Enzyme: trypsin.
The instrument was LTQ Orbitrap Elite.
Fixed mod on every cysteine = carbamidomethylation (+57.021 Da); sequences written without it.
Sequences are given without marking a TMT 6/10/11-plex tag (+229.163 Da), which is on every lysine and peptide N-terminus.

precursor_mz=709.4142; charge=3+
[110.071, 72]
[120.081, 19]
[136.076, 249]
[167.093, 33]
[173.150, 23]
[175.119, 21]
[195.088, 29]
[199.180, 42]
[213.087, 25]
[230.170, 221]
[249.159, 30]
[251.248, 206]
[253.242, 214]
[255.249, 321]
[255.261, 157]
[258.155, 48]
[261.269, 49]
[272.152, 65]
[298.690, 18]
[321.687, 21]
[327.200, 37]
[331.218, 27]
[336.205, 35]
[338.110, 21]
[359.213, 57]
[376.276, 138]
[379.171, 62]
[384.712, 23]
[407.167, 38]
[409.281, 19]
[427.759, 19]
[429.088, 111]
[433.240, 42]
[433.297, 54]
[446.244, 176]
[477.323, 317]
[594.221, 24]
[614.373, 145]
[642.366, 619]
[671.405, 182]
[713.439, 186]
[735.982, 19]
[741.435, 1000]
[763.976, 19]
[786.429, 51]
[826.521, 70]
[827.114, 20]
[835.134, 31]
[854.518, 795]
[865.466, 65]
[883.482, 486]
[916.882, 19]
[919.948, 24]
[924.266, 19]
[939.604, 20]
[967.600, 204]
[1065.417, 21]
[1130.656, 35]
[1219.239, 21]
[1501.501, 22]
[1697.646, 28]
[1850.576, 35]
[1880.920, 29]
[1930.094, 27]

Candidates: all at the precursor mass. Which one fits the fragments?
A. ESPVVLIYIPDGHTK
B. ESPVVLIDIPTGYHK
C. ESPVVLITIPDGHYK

Option A. Matched b and y ions: 13 for A, 7 for B and 7 for C.

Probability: 99%
Peak identities: 110.07 -> imm H, 136.08 -> imm Y, 167.09 -> GH-CO internal, 195.09 -> GH internal, 213.09 -> PD internal, 230.17 -> cleaved tag, 298.69 -> y3-H2O++, 327.20 -> y4-H2O++, 331.22 -> a1, 336.21 -> y4++, 359.21 -> b1, 376.28 -> y1, 384.71 -> y5-H2O++, 407.17 -> PDGH internal, 409.28 -> PVVL internal, 433.24 -> y6-H2O++, 446.24 -> b2, 477.32 -> y2, 614.37 -> a4, 642.37 -> b4, 671.41 -> y4, 713.44 -> a5, 741.44 -> b5, 786.43 -> y5, 826.52 -> a6, 854.52 -> b6, 865.47 -> y6-H2O, 883.48 -> y6, 939.60 -> a7, 967.60 -> b7, 1130.66 -> b8